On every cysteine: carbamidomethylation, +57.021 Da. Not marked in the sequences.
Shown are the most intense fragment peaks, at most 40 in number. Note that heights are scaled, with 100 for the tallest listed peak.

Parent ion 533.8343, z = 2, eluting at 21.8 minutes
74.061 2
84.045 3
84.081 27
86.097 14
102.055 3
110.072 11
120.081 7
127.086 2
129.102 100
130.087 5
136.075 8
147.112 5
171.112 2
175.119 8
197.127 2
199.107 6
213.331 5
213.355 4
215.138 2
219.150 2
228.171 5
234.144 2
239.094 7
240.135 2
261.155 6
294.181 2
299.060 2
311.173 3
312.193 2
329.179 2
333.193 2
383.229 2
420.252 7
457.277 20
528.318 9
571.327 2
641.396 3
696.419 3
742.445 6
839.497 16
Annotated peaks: 147.112 y1+, 261.155 y2+, 457.277 y4+, 528.318 y5+, 641.396 y6+, 742.445 y7+, 839.497 y8+, 420.252 y8++, 228.171 b2+, 129.102 y1-H2O+, 130.087 y1-NH3+, 294.181 internal PTI-H2O, 311.173 internal PVN, 312.193 internal PTI, 383.229 internal PTIA, 74.061 Imm-T, 84.081 Imm-K-NH3, 86.097 Imm-L/I
Proposed sequence: VKPTIAPVNK (prob. 99%)
Modified residues: none; Molecular formula: C49H87N13O13; Precursor error: -0.5 ppm; Backbone bonds with an ion: 7 of 9; Protein: Uncharacterized protein (DPMN_118122, A0A9D4JN80); Protein's organism: Dreissena polymorpha

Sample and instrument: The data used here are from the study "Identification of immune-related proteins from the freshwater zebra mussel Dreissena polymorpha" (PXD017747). The sample was prepared from Dreissena polymorpha. enzyme=trypsin. The instrument in this experiment was Q Exactive HF.